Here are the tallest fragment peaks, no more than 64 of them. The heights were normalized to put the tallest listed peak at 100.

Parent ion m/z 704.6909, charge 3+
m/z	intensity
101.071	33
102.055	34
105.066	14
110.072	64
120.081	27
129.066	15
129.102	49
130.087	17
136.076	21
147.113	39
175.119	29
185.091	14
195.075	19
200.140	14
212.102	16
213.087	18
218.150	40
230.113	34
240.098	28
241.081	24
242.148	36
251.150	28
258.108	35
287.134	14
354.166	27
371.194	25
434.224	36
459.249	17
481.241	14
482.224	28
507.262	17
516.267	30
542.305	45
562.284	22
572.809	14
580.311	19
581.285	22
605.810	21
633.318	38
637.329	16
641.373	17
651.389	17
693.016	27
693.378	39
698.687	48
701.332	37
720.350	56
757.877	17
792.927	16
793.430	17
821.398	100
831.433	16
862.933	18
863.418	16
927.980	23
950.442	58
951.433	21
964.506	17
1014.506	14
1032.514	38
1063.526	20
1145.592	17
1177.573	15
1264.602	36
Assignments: y1 147.113; y2 218.150; y4 434.224; y5 562.284; y6 633.318; y7 720.350; y8 821.398; y9 950.442; y10 1063.526; y11 1177.573; y12 1264.602; y13^2+ 701.332; y14^2+ 757.877; y17^2+ 927.980; b2 258.108; b3 371.194; y1-H2O 129.102; y1-NH3 130.087; y2-H2O 200.140; y16-NH3^2+ 862.933; b2-H2O 240.098; b2-NH3 241.081; b3-NH3 354.166; b4-H2O 481.241; b4-NH3 482.224; b5-H2O 580.311; b7-NH3 831.433; b8-H2O^2+ 459.249; b9-NH3 1032.514; b9-H2O^2+ 516.267; b10-NH3 1145.592; b10-H2O^2+ 572.809; b11-H2O^2+ 637.329; a1 101.071; a2 230.113; prec-H2O^3+ 698.687; int. LQ 242.148; int. LH 251.150; int. SAQ 287.134; immonium E 102.055; immonium H 110.072
Putative peptide: QELQVLHSNLETSAQSEAK
Match confidence: 99%
Chemical formula: C88H146N26O34 | Calculated monoisotopic mass: 2111.0495 Da | Backbone bonds with an ion: 15 of 18 | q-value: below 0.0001 | Source protein: Huntingtin-interacting protein 1 (Hip1, Q8VD75) | Protein positions: 539-557 | Observed mass: 2111.051 Da

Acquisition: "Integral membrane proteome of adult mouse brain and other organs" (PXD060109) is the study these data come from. Species of origin: Mus musculus. Sample conditions: genotype: wild type; material: spleen; extract: integral membrane fraction (carbonate-extracted); time: adult. Cleaved with trypsin.